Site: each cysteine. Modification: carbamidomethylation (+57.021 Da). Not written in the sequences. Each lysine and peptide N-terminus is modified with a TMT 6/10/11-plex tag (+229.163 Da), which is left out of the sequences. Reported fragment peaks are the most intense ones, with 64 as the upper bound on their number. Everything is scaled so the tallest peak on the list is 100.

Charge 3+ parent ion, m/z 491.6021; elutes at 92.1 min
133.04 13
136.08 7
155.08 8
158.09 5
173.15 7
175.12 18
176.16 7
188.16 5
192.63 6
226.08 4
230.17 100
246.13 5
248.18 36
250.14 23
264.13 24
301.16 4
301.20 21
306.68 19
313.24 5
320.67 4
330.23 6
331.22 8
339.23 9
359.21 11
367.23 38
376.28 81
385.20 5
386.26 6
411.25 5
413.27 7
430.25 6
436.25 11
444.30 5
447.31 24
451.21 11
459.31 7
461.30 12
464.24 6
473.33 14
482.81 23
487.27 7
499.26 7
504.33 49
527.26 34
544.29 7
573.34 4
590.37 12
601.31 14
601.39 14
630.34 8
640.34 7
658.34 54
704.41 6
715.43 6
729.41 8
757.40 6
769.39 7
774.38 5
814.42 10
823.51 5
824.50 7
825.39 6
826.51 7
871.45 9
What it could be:
* HCLENVDK, 0.98
PTMs: only the fixed ones; Theoretical neutral mass: 1471.7859 Da; Error: -1.0 ppm; Neutral mass: 1471.784 Da
Assigned peaks: {"133.04": "imm(C(cam))", "230.17": "cleaved tag", "264.13": "b2++", "320.67": "b3++", "339.23": "a1", "367.23": "b1", "376.28": "y1", "385.20": "b4++", "499.26": "a2", "527.26": "b2", "573.34": "y3-NH3", "590.37": "y3", "640.34": "b3", "704.41": "y4", "769.39": "b4"}

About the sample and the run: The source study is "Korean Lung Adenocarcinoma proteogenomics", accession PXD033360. Source species: Homo sapiens. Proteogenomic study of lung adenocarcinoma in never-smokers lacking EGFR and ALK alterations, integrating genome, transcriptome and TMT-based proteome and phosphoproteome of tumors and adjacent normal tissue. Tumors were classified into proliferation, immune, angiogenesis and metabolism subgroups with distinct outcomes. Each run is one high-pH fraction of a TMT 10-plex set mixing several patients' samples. Sample conditions: material: lung tissue; clinical group: never-smoker lung adenocarcinoma without EGFR or ALK alteration; extract: tryptic peptides, high-pH reversed-phase fraction, global proteome; fraction: 7. The protease used was trypsin. Spectra from Q Exactive, fragmentation method HCD.